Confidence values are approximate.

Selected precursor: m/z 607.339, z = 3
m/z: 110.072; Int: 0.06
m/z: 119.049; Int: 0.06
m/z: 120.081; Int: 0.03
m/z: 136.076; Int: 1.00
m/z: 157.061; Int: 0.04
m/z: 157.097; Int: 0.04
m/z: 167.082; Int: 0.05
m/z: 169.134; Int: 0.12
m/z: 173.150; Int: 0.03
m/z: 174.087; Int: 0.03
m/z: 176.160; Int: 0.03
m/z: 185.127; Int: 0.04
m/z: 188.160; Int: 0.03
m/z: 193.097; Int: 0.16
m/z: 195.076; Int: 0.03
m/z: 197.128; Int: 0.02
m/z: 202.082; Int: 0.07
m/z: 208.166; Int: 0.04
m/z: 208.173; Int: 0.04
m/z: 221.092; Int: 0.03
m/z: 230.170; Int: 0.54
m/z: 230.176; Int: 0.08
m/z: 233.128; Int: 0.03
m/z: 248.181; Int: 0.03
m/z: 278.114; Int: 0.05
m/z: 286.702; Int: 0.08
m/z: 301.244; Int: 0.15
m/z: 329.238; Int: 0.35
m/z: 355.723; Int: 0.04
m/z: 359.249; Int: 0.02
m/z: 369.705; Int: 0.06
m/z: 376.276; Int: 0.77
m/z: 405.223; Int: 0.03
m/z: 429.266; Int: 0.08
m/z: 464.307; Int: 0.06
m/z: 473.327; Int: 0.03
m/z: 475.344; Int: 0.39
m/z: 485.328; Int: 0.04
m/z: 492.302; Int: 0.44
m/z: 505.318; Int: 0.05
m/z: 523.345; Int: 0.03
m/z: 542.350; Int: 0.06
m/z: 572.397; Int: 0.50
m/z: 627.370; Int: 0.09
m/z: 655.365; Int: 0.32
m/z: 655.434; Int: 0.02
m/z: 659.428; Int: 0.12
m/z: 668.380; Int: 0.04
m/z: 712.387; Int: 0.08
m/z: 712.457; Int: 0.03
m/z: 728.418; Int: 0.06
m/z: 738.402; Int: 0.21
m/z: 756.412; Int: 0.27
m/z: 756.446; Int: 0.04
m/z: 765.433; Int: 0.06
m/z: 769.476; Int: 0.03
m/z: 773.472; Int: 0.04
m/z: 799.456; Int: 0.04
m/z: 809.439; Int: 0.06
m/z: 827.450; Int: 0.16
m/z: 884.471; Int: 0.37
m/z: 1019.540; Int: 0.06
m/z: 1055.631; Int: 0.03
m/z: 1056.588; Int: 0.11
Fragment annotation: 376.28 y1 +K(+229.16), 475.34 y2 +V, 572.40 y3 +P, 286.70 y3++, 659.43 y4 +S, 773.47 y5 +N, 329.24 b1 +(+229.16)-V, 492.30 b2 +Y, 655.37 b3 +Y, 756.41 b4 +T, 827.45 b5 +A, 884.47 b6 +G, 359.25 y1-NH3, 756.45 y5-NH3, 738.40 b4-H2O, 809.44 b5-H2O, 301.24 a1, 464.31 a2, 627.37 a3, 728.42 a4, 799.46 a5, 169.13 int(PV-CO), 174.09 int(NS-CO), 193.10 int(GY-CO), 197.13 int(PV), 202.08 int(NS), 221.09 int(GY), 278.11 int(YN), 136.08 Imm-Y, 230.17 tag ion
Peptide: (+229.16)-VYYTAGYNSPVK(+229.16)
Confidence: confident, 99%
Mods: a TMT 6/10/11-plex tag on the N-terminus and a TMT 6/10/11-plex tag on K12
Matched intensity: 81%
Bonds covered: 11 of 11
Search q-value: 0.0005
Protein match: Heme-binding protein 2 (HEBP2, Q9Y5Z4)
Residues: 173-184
Protein's organism: Homo sapiens

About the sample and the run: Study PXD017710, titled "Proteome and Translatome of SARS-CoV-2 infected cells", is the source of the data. Species: Homo sapiens. Conditions of this sample: run type: fraction series; material: cells; fraction: 5. Cleaved with trypsin. Spectra were recorded on Q Exactive HF using HCD fragmentation.